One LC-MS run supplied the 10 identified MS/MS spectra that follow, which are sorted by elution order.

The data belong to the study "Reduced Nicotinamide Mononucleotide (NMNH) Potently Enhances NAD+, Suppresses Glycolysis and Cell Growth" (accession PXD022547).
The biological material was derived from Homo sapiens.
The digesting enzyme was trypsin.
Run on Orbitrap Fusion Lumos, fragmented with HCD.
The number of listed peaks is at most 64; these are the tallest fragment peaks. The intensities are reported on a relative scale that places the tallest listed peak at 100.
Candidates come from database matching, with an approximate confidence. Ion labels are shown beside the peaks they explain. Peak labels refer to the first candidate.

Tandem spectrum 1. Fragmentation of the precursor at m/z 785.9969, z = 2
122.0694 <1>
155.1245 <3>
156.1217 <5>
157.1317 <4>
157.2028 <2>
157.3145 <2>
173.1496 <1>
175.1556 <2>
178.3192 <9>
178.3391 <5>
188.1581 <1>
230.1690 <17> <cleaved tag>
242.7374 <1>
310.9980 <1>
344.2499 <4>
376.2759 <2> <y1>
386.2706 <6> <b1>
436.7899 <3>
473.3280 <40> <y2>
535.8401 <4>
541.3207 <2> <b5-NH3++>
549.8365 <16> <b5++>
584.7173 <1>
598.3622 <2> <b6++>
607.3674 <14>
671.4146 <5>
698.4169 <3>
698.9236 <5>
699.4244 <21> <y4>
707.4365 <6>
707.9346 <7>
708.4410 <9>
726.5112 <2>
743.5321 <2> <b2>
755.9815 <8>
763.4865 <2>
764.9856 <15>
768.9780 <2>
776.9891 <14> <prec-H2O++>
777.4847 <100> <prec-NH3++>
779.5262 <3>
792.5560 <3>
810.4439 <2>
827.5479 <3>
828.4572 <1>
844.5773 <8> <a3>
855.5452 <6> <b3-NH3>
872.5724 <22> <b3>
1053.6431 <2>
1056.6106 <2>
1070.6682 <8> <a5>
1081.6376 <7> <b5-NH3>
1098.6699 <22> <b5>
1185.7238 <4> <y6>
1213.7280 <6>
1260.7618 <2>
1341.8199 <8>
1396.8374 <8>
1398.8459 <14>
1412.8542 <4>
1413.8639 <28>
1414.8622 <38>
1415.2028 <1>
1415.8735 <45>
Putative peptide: (tmt)-RK(tmt)EPEPK(tmt)
Confidence in the match: 98%
Molecular formula: C62[13C]12H126N15[15N]3O18; Organism: Homo sapiens

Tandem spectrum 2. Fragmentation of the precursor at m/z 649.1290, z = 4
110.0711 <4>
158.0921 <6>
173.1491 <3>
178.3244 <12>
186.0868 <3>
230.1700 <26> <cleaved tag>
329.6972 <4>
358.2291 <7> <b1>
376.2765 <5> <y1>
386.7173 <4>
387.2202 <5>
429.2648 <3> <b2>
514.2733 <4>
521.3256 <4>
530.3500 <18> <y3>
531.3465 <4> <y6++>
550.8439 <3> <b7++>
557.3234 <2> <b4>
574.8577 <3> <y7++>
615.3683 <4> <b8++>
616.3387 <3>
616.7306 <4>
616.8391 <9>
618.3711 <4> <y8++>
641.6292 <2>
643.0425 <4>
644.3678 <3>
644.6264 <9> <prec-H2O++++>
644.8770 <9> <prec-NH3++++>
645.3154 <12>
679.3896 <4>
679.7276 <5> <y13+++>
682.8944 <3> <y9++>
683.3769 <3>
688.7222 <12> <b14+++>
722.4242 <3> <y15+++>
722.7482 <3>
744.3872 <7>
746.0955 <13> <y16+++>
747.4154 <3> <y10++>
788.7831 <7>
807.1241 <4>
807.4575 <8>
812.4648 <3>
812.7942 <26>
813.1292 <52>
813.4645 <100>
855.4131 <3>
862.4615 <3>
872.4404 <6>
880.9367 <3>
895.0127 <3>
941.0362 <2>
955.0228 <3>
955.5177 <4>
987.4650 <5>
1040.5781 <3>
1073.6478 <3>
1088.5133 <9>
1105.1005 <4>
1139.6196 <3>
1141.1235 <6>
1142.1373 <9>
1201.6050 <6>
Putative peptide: (tmt)-QAGASVK(tmt)EESSSSK(tmt)PGK(tmt)
Confidence in the match: 99%
Molecular formula: C100[13C]16H197N25[15N]4O36

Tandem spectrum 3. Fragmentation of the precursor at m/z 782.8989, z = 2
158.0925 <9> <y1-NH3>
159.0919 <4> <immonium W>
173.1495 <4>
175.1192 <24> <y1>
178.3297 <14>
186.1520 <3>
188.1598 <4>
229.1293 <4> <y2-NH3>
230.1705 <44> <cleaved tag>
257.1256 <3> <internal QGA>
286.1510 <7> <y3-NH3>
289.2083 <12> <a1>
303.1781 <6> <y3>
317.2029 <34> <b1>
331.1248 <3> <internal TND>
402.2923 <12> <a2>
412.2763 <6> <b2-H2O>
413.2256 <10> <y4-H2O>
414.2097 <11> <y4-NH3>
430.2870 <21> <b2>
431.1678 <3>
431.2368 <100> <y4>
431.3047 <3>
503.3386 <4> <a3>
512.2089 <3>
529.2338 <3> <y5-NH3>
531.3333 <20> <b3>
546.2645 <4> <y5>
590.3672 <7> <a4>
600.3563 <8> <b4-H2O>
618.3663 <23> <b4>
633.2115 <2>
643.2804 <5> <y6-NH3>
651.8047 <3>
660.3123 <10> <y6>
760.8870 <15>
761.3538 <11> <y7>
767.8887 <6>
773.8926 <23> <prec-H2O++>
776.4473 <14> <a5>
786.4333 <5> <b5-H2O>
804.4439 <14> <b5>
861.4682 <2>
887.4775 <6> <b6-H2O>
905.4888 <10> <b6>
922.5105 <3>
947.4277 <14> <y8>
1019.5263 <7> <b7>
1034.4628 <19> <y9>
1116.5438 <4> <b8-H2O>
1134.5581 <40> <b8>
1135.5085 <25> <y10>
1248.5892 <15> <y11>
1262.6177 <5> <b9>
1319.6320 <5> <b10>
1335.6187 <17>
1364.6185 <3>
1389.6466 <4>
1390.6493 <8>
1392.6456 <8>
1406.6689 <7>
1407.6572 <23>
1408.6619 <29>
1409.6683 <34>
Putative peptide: (tmt)-SLTSWTNDQGAR
Confidence in the match: 99%
Molecular formula: C63[13C]4H106N19[15N]O23; Organism: Homo sapiens

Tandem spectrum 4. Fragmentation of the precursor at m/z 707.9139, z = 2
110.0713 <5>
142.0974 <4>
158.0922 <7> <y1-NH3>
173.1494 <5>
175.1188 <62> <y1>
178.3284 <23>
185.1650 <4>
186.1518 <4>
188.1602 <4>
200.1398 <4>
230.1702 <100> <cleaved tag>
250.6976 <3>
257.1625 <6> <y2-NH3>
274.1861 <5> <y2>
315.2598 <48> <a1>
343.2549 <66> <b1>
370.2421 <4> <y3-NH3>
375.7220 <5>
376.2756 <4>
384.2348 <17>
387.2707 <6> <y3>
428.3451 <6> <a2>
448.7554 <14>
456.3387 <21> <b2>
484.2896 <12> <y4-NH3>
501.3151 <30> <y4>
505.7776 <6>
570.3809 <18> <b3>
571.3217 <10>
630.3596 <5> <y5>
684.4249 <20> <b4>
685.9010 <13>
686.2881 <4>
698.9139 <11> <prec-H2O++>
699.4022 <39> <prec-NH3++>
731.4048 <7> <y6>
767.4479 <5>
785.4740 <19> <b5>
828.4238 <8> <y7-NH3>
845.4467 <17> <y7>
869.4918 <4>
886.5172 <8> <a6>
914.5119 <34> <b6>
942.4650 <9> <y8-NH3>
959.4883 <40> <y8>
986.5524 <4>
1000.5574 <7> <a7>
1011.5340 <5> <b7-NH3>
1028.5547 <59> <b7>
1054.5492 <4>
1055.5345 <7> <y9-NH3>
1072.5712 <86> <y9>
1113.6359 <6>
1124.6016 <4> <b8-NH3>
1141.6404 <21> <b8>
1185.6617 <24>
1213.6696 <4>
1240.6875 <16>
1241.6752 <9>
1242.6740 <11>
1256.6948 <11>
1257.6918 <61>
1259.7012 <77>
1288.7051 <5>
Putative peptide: (tmt)-IINNTENLVR
Confidence in the match: 99%
Molecular formula: C58[13C]4H108N17[15N]O19; Organism: Homo sapiens

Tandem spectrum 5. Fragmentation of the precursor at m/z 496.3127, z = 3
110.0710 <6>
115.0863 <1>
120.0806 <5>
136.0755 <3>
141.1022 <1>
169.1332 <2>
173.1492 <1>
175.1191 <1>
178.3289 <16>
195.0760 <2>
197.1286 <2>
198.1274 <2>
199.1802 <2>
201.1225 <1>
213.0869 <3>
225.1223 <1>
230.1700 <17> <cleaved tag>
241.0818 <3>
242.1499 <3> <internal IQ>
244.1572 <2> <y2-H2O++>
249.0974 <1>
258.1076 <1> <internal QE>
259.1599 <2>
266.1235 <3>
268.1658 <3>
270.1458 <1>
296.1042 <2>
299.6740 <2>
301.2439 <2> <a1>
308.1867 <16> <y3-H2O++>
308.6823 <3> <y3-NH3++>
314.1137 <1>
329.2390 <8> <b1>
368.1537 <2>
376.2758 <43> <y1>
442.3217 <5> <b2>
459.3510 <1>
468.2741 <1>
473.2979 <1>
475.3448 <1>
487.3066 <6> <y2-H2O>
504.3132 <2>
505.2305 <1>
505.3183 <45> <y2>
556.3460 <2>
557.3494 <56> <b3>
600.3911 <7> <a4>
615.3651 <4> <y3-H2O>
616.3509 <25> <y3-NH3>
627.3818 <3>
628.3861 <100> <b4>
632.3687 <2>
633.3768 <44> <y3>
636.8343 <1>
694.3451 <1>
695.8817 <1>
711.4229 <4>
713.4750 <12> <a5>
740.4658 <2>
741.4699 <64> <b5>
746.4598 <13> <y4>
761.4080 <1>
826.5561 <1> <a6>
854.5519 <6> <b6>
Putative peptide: (tmt)-VLDAIIQEK(tmt)
Confidence in the match: 99%
Molecular formula: C62[13C]8H121N13[15N]2O19; Organism: Homo sapiens

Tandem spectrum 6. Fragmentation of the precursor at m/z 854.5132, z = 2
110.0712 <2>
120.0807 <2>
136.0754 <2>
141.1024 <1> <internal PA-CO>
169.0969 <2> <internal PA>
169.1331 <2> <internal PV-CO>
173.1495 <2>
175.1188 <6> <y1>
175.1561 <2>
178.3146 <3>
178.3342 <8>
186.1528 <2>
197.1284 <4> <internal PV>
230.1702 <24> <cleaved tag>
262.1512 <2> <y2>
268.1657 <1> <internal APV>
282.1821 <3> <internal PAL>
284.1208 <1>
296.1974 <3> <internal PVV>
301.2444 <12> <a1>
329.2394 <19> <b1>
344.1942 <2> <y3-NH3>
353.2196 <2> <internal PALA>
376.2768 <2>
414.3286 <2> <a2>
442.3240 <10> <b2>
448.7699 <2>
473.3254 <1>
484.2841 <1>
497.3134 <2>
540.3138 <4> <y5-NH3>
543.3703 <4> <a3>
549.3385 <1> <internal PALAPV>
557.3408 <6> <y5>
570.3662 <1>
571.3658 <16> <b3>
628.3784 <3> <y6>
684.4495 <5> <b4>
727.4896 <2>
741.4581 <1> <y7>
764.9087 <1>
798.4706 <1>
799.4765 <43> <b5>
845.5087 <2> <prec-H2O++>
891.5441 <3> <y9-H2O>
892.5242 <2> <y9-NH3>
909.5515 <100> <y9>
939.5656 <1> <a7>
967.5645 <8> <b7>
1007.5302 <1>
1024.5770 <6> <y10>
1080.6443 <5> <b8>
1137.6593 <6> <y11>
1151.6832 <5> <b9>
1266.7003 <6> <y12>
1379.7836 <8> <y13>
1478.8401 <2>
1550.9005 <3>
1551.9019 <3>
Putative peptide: (tmt)-VLELDPALAPVVSR
Confidence in the match: 99%
Molecular formula: C75[13C]4H135N18[15N]O22; Organism: Homo sapiens

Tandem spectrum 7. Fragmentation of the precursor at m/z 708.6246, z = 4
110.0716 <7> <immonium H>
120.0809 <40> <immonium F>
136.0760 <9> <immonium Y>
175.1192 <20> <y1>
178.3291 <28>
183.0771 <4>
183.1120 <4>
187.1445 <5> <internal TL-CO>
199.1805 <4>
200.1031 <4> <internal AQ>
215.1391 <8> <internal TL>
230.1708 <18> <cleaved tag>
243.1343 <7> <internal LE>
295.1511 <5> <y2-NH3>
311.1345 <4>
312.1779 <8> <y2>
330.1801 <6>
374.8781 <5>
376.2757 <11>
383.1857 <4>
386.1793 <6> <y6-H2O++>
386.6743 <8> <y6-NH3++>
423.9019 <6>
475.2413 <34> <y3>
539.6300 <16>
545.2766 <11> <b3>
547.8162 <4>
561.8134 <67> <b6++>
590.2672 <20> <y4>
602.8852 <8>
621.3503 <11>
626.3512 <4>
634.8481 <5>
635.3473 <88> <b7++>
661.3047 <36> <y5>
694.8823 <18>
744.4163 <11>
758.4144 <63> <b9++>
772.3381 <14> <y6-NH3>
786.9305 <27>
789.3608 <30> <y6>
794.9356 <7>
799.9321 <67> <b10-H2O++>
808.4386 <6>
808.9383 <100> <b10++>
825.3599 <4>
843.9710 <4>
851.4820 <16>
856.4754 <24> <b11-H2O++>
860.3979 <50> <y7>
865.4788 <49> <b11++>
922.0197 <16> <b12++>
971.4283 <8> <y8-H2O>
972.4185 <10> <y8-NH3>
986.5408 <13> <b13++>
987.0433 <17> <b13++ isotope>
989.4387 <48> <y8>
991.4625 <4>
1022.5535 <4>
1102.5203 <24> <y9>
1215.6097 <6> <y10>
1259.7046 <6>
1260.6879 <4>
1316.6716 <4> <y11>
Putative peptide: (tmt)-EGEYGK(tmt)FFVTLLEAQADYHR
Confidence in the match: 99%
Molecular formula: C125[13C]8H197N29[15N]2O37; Organism: Homo sapiens

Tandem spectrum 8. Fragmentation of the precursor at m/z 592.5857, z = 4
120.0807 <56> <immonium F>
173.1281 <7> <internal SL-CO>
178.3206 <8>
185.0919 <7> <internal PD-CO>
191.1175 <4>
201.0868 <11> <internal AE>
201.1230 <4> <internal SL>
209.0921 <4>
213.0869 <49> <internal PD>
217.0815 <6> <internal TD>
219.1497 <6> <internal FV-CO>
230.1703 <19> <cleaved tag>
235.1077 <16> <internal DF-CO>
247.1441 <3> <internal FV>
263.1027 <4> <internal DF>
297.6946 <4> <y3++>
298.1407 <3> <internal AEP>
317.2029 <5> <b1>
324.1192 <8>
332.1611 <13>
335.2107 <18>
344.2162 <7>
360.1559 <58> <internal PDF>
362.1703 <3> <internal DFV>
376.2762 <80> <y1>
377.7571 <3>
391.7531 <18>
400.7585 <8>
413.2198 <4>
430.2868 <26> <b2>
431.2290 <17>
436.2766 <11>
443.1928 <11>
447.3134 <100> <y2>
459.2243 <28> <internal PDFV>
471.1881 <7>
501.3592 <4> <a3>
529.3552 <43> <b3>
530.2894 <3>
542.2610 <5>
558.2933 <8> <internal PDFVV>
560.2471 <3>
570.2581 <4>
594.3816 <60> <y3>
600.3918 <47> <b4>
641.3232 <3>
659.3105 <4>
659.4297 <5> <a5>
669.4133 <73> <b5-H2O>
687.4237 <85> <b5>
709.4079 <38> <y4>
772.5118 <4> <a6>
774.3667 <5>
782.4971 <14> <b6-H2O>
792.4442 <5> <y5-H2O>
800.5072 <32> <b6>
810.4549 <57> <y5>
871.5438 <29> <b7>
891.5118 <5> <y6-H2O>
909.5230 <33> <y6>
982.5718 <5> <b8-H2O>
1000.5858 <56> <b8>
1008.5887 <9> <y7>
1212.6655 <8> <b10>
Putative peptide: (tmt)-SLVASLAEPDFVVTDFAK(tmt)
Confidence in the match: 99%
Molecular formula: C104[13C]8H177N21[15N]2O32; Organism: Homo sapiens

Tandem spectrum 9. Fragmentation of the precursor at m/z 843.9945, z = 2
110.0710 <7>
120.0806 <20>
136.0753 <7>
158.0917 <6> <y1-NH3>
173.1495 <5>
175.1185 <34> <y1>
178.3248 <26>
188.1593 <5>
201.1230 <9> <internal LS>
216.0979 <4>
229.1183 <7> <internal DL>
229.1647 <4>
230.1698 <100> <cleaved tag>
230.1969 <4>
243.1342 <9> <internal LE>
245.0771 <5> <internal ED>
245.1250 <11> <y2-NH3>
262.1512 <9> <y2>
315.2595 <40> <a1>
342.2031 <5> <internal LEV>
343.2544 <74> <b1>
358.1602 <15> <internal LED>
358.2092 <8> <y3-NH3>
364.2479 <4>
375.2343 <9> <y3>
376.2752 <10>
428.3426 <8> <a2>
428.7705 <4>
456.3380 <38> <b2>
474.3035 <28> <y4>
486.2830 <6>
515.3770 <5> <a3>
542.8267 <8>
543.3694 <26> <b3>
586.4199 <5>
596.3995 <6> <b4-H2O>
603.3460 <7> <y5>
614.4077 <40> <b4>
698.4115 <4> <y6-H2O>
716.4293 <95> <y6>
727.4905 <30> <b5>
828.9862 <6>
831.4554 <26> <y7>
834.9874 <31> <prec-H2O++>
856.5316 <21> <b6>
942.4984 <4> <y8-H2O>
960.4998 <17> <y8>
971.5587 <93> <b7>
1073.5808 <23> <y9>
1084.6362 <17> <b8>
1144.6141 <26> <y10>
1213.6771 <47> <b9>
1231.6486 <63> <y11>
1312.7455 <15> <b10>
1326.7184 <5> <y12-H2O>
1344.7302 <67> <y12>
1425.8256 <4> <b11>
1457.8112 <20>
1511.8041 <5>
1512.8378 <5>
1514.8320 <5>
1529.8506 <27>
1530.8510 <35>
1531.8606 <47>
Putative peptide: (tmt)-LLSALEDLEVLSR
Confidence in the match: 99%
Molecular formula: C72[13C]4H132N17[15N]O24; Organism: Homo sapiens

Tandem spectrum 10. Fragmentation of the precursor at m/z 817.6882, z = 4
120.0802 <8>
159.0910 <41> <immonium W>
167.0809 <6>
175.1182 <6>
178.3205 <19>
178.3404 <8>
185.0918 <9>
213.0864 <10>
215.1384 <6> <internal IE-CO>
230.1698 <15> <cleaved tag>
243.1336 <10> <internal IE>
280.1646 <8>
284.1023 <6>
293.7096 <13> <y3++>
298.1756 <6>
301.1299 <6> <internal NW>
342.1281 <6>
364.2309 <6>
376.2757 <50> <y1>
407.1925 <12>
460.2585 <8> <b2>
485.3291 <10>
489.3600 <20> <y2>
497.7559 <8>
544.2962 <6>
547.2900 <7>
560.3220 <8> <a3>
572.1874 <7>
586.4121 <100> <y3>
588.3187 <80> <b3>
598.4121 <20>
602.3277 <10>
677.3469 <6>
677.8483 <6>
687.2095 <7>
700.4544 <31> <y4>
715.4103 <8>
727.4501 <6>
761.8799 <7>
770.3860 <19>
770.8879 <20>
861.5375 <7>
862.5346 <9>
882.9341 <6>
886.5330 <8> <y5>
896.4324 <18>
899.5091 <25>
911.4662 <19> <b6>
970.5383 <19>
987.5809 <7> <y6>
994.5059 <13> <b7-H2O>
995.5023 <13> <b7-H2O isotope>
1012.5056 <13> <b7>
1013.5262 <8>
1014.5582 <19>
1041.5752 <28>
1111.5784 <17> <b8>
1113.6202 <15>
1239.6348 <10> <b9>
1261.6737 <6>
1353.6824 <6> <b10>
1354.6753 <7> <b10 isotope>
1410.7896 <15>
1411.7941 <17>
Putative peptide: (tmt)-ETQPPETVQNWIELLSGETWNPLK(tmt)
Confidence in the match: 99%
Molecular formula: C143[13C]8H233N33[15N]2O45; Organism: Homo sapiens
Probably mixed in: (tmt)-LAALEGDAAPSLVDALLEQVAR (3+), giving 175.12 [y1], 485.33 [b3], 598.41 [b4], 602.33 [y5], 715.41 [y6], 727.45 [b5], 970.54 [b8], 1014.56 [y9], 1041.58 [b9], 1113.62 [y10], 1410.79 [y13]